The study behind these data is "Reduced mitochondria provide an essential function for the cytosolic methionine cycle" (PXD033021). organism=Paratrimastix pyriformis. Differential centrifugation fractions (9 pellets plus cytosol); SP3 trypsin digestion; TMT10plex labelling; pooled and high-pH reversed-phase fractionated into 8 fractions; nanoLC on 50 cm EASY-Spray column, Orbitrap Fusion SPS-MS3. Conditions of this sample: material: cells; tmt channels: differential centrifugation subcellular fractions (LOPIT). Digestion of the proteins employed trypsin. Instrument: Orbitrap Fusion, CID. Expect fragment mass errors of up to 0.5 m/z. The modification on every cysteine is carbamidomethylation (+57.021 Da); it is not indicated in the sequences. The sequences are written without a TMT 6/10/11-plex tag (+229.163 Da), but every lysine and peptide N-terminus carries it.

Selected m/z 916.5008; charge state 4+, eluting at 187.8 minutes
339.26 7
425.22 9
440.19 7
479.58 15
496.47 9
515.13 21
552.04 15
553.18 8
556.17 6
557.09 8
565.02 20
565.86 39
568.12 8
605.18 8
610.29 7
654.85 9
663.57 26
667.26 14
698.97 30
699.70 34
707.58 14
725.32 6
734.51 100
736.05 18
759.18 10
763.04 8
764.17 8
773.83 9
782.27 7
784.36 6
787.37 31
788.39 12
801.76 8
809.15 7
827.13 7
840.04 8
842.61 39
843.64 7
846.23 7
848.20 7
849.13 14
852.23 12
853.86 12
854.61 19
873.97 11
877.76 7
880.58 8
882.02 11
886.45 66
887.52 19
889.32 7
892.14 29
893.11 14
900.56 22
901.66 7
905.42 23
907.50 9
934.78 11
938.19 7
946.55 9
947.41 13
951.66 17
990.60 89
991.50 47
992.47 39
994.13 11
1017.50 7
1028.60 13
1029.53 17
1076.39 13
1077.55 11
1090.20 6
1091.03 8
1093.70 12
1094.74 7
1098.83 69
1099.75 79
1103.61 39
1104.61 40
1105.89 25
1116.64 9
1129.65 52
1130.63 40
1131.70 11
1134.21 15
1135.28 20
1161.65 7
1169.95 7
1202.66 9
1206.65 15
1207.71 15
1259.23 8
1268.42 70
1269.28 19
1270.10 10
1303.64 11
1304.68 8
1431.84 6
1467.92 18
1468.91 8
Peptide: VM[+15.9949]TPILGATPVAAPVVEGPNAETVLPLLTEMMR
Confidence: secure, 99%
Other possibilities: nothing close
Modified residues: oxidation on M2; Theoretical neutral mass: 3661.9700 Da; Precursor error: +1.1 ppm; Explained intensity: 37%; Bond coverage: 13 of 32; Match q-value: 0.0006; Source protein: Narbonolide/10-deoxymethynolide synthase PikA1 (PAPYR_8948, A0ABQ8U9J5); Protein positions: 785-817; Species: Paratrimastix pyriformis; Neutral mass: 3661.974 Da
Ion assignments: 734.51: b13 2+ | 990.60: y8 | 1098.83: y20 2+ | 886.45: y16 2+ | 1129.65: b9 | 991.50: y8 13C | 1130.63: b9 13C | 1103.61: y9 | 787.37: b5 | 900.56: b6 | 1467.92: b13 | 1134.21: y21 2+ | 667.26: y5 | 1028.60: b8 | 788.39: b5 13C | 882.02: b16 2+ | 1303.64: y11 | 946.55: b17 2+ | 1202.66: y10 | 1468.91: b13 13C | 1304.68: y11 13C | 901.66: b6 13C